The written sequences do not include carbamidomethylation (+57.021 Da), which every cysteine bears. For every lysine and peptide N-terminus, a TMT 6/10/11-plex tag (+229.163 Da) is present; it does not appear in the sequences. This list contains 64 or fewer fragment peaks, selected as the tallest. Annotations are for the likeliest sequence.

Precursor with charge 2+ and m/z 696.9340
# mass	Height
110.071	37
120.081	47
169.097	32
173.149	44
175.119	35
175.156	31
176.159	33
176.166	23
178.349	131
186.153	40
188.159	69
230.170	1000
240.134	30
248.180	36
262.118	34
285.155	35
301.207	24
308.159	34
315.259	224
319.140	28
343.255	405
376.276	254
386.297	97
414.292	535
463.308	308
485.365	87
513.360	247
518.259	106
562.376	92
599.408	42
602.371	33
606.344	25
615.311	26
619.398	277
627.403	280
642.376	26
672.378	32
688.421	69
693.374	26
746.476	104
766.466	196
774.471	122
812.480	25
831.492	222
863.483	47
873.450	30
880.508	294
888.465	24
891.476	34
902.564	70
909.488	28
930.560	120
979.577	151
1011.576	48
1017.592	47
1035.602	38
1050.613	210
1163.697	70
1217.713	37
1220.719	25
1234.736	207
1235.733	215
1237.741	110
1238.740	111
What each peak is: 376.276: y1+ +K, 463.308: y2+ +S, 562.376: y3+ +V, 619.398: y4+ +G, 766.466: y5+ +F, 880.508: y6+ +N, 979.577: y7+ +V, 1050.613: y8+ +A, 343.255: b1+ +L, 414.292: b2+ +A, 513.360: b3+ +V, 627.403: b4+ +N, 774.471: b5+ +F, 831.492: b6+ +G, 930.560: b7+ +V, 1017.592: b8+ +S, 602.371: y4-NH3+, 863.483: y6-NH3+, 315.259: a1+, 386.297: a2+, 485.365: a3+, 599.408: a4+, 746.476: a5+, 902.564: a7+, 688.421: parent-NH3++, 262.118: internal-NF, 285.155: internal-AVN, 319.140: internal-NFG, 120.081: imm F, 230.170: intact tag
Best candidate: LAVNFGVSK
Estimated confidence: 0.99
Also possible: n/a
Modified residues: only the fixed ones; Formula: C59[13C]8H111N13[15N]2O16; Calculated monoisotopic mass: 1391.8542 Da; Precursor error: -0.6 ppm; Intensity explained: 76%; Bond coverage: 8 of 8; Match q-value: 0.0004; Protein's organism: Homo sapiens; Residues the ladder does not order: none

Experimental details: Species listed for the study: Homo sapiens and Mus musculus. Sample conditions: material: patient-derived xenograft tumor; clinical group: ER-positive breast cancer; fraction: 05. Proteins were subjected to digestion with trypsin. These are HCD spectra acquired on LTQ Orbitrap.